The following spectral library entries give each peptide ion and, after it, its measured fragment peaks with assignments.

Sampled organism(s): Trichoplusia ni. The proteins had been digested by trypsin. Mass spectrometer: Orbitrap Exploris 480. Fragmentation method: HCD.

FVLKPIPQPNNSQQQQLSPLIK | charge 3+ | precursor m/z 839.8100
• (470.333,100) y4
• (129.102,86) y1-H2O
• (698.460,68) b6
• (923.571,65) b8
• (247.144,58) b2
• (787.407,56)
• (219.149,52) a2
• (242.186,51) y2-H2O
• (557.366,48) y5
• (226.118,41) int. PQ
• (670.451,39) y6
• (147.113,37) y1
• (120.081,37) immonium F
• (926.567,31) y8
• (1054.621,28) y9
• (797.930,27) y14^2
• (211.144,26) int. PI
• (260.196,26) y2
• (1182.693,25) y10
• (326.145,23) int. PNN
• (798.511,22) y7
• (360.227,21) b3
• (909.540,20) y8-NH3
• (1594.840,20) y14
• (339.238,20) int. LKP
• (228.134,18)
• (130.086,18) y1-NH3
• (789.420,18) y14-NH3^2
• (298.177,16) int. LSP
• (240.098,16)
• (1269.718,16) y11
• (212.103,15) int. PN
• (1595.864,15)
• (948.484,14)
• (183.149,14) int. PI-CO
• (367.232,13)
• (677.436,13)
• (781.486,13) y7-NH3
• (673.845,13)
• (585.377,12) b5
Estimated probability: 0.99